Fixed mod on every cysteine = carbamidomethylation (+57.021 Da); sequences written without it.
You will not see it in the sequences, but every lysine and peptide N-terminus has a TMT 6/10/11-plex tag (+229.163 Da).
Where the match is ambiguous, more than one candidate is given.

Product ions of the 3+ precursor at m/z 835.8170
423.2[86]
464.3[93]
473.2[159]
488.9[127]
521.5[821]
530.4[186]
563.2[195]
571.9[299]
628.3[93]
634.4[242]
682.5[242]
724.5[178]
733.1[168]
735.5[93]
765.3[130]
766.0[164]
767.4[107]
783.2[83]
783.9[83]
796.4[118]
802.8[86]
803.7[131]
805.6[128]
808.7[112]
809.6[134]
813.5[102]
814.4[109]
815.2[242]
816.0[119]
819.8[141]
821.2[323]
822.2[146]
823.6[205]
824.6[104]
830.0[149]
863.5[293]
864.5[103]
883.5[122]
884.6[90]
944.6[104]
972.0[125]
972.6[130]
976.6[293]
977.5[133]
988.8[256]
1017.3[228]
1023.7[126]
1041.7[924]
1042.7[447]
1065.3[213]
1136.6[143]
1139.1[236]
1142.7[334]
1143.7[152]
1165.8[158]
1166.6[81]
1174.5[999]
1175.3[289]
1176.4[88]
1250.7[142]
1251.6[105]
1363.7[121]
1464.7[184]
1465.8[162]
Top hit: FSVATQICNITPGKGPK (0.99)
Elemental formula: C104[13C]12H192N25[15N]3O30S
Theoretical neutral mass: 2504.4394 Da
Precursor mass error: -4.1 ppm
Share of listed intensity explained: 55%
Cleavages seen: 14 of 16
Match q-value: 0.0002
Marked peaks: 530.4 y(3) | 944.6 y(5) | 1041.7 y(6) | 521.5 y(6)++ | 1142.7 y(7) | 571.9 y(7)++ | 628.3 y(8)++ | 972.0 y(14)++ | 1065.3 y(16)++ | 464.3 b(2) | 634.4 b(4) | 735.5 b(5) | 863.5 b(6) | 976.6 b(7) | 1136.6 b(8) | 1250.7 b(9) | 1363.7 b(10) | 682.5 b(10)++ | 1464.7 b(11) | 733.1 b(11)++ | 988.8 b(14)++ | 1017.3 b(15)++ | 1023.7 y(6)-H2O | 830.0 p-H2O+++ | 864.5 b(6) iso1 | 977.5 b(7) iso1 | 1042.7 y(6) iso1 | 1143.7 y(7) iso1 | 1251.6 b(9) iso1 | 1465.8 b(11) iso1

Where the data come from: The sample was obtained from Rattus norvegicus. Recorded for this sample: strain: Han Wistar (RjHan:WI); time: 12 weeks on diet; diet: CDAA and CSAA animals mixed in one TMT plex. Enzyme used for proteolysis: trypsin. Precursors were fragmented using CID; instrument: Orbitrap Fusion Lumos. MS2 resolution: low (0.5 m/z tolerance).